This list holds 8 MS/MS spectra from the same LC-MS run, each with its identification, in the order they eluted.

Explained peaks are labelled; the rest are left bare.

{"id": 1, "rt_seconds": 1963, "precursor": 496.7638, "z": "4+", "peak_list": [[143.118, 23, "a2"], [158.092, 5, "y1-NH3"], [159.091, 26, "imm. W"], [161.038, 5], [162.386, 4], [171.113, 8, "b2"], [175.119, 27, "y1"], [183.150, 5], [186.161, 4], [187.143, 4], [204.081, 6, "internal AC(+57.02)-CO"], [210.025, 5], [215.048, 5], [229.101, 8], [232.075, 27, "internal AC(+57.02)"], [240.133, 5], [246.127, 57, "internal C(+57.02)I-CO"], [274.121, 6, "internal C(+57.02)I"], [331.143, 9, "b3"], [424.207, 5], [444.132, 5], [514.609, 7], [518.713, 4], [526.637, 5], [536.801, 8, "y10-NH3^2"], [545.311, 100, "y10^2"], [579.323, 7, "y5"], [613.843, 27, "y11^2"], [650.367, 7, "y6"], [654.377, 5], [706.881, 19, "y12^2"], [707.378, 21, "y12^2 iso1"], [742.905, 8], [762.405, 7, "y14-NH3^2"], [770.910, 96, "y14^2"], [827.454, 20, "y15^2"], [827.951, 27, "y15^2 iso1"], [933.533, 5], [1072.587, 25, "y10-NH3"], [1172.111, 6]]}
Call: VAC(+57.02)IGAWHPSRVAFSVAR (very high)

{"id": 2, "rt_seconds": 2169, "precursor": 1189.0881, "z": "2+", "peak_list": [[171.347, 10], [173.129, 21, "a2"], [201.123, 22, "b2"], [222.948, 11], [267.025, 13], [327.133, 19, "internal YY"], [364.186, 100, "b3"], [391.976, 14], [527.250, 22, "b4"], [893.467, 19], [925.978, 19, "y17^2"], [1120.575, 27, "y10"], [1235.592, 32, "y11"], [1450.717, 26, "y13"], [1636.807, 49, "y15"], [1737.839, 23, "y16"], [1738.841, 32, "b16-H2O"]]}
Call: SIYYITGESKDQVANSAFVER (high)

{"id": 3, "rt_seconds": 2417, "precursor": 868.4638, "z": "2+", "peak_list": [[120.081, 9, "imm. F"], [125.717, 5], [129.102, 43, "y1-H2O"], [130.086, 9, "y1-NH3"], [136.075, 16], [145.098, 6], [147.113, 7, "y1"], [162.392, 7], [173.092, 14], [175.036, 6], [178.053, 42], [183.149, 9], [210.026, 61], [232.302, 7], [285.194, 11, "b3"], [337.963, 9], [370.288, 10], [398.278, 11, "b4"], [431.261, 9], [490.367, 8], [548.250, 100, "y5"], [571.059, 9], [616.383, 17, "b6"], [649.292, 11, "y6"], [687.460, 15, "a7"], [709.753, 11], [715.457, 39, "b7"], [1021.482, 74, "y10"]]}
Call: KGVLFAVPGAFTPGC(+57.02)SK (high)

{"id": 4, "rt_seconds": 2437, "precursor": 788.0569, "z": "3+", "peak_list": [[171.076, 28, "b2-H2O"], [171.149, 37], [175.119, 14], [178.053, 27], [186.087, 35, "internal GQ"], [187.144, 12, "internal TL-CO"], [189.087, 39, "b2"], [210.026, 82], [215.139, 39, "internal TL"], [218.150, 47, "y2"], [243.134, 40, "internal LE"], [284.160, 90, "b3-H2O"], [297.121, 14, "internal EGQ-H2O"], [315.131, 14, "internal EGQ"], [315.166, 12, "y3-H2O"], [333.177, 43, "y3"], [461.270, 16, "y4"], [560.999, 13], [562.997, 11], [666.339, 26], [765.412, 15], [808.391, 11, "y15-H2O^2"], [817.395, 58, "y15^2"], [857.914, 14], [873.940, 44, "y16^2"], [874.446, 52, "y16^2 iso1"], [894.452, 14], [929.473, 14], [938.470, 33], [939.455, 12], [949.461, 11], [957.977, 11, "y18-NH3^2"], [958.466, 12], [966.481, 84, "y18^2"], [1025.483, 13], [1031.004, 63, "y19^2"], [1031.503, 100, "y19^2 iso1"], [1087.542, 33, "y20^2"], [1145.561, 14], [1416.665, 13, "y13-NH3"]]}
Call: STLEGQIAEAEERGEMAVKDAK (high)

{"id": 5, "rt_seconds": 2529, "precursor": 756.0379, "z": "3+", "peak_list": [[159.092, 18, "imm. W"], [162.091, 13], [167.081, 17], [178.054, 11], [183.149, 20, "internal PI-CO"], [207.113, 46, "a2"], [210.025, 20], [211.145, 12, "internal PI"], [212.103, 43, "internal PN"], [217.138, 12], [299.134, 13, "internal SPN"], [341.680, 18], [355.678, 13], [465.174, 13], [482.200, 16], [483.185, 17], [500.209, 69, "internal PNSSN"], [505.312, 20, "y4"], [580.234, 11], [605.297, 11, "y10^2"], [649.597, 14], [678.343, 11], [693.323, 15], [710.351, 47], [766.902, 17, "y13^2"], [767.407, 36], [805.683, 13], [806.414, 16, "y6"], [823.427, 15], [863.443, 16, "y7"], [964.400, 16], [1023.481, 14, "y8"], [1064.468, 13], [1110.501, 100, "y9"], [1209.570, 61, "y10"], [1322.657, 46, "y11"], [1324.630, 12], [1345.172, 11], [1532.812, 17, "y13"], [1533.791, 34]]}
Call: FSPNSSNPIIVSC(+57.02)GWDKMVK (high)

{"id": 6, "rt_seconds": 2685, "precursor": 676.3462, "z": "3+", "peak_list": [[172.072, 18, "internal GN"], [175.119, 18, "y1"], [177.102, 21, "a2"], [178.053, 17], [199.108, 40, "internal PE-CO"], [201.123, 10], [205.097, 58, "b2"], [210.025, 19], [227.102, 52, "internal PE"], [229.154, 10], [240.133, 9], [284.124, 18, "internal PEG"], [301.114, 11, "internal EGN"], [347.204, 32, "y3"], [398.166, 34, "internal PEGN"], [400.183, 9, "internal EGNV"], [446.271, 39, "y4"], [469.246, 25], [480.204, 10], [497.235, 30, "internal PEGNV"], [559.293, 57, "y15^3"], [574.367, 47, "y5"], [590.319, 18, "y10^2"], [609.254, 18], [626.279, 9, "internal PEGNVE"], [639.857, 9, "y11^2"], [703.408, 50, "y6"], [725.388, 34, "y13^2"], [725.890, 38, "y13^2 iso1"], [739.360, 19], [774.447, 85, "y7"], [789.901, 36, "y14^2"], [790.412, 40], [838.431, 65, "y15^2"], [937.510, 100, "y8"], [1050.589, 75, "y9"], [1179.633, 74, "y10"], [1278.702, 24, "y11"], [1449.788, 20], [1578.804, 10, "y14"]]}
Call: FGFPEGNVELYAEKVATR (very high)

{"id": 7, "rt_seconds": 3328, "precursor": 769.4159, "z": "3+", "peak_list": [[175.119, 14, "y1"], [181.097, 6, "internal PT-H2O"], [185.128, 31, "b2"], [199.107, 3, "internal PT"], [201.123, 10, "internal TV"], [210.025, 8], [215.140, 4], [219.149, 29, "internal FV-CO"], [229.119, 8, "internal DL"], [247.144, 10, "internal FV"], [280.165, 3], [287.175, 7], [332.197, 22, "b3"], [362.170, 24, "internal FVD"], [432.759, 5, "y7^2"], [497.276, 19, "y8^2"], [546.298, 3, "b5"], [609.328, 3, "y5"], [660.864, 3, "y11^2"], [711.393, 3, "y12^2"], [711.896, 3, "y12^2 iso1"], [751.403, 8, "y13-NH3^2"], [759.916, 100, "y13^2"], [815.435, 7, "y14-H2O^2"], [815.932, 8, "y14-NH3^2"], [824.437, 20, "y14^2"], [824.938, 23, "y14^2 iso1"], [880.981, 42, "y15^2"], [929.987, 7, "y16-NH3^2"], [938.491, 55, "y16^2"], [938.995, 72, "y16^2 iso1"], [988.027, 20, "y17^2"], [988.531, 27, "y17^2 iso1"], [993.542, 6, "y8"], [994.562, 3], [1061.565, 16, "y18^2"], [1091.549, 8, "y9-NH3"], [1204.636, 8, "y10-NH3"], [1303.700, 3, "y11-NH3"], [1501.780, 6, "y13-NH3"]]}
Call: AIFVDLEPTVIDEVRTGIYR (very high)

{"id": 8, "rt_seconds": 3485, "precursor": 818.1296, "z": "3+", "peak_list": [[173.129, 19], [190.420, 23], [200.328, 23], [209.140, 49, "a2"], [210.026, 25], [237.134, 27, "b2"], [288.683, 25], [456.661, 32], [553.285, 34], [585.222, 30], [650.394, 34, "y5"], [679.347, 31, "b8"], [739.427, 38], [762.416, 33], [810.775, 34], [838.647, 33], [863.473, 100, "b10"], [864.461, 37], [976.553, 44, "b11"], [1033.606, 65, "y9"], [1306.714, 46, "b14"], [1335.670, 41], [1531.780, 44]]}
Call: HVSVAAGGLALAVC(+57.02)IGQVVFLKDK (high)

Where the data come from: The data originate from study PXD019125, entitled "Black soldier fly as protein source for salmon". This one is from Salmo salar. The study tested how diets with graded levels of black soldier fly larvae meal or paste, replacing part of the protein of a fishmeal and plant protein control diet, affect gut health, immune response and the skin mucus proteome of pre-smolt Atlantic salmon. Seven diets (two controls, three larvae meal levels, two larvae paste levels) were fed to triplicate tanks for seven weeks, and skin mucus from three fish per diet was analysed by label-free proteomics. Recorded for this sample: material: skin mucus; time: 7 weeks of feeding. The proteins were cleaved with trypsin. The mass spectrometer used was Q Exactive, with HCD as the fragmentation method.